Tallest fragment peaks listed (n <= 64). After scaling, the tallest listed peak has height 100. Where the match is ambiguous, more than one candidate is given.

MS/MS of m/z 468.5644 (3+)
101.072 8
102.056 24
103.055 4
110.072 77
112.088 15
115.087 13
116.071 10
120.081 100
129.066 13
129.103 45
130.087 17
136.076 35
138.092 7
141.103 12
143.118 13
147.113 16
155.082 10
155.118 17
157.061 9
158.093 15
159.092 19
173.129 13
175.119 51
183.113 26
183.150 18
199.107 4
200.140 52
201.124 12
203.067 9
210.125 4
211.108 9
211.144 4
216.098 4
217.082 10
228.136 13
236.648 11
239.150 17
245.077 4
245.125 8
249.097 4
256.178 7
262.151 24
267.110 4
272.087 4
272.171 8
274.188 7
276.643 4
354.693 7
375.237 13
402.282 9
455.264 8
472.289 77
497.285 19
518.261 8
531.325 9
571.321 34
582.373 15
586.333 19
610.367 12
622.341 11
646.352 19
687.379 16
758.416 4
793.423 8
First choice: NLSSDEATNPISR, probability 0.99
Elemental formula: C56H94N18O24
Calculated mass: 1402.6688 Da
Mass error: +1.8 ppm
Explained intensity: 33%
Source protein: FMR1-interacting protein NUFIP2 (NUFIP2, Q7Z417)
Location: 110-122
Neutral mass: 1402.671 Da
Peak annotations:
imm E	102.06
imm R-NH3	112.09
y1-NH3	158.09
y1	175.12
a2	200.14
b2-H2O	210.13
b2-NH3	211.11
b2	228.14
y4 2+	236.65
y2-NH3	245.13
y2	262.15
y3	375.24
y4-NH3	455.26
y4	472.29
y5	586.33
y6	687.38
y7	758.42

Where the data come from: Taxon: Homo sapiens. Proteolysis was carried out with trypsin. Fragment ions were generated by HCD.